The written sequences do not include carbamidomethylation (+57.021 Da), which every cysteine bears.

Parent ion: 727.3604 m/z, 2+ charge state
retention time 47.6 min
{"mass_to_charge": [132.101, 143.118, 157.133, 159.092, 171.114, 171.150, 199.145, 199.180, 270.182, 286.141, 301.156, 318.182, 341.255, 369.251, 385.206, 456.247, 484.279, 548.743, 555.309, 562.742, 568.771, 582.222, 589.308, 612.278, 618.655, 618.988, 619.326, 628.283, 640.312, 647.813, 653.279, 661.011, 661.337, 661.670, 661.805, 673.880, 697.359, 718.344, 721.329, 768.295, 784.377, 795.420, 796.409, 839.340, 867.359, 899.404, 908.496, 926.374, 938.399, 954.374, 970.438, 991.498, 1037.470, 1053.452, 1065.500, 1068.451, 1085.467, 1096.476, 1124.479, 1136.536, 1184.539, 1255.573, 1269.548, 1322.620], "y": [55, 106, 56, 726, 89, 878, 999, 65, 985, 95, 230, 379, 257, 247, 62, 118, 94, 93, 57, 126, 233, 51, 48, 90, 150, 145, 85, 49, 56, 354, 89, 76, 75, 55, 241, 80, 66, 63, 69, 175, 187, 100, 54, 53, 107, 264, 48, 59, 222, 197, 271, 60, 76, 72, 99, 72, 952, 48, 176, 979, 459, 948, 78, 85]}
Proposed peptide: VVAVDADSGHNAWL (prob. 99%)
Molecular formula: C64H96N18O21
Calculated mass: 1452.6997 Da
Matched intensity: 72%
Cleavages seen: 9 of 13
Measured neutral mass: 1452.706 Da
Annotation:
132.101 y1
143.118 int VA-CO
159.092 immonium W
171.114 int VA
171.150 a2
199.145 b2
270.182 b3
286.141 int AVD
318.182 y2
341.255 a4
369.251 b4
385.206 int VAVD
484.279 b5
555.309 b6
568.771 b12++
661.805 b13++
784.377 y7
899.404 y8
970.438 y9
1065.500 b11
1068.451 y10-NH3
1085.467 y10
1136.536 b12
1184.539 y11
1255.573 y12
1322.620 b13

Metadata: The material is from Homo sapiens. Fragmentation: HCD.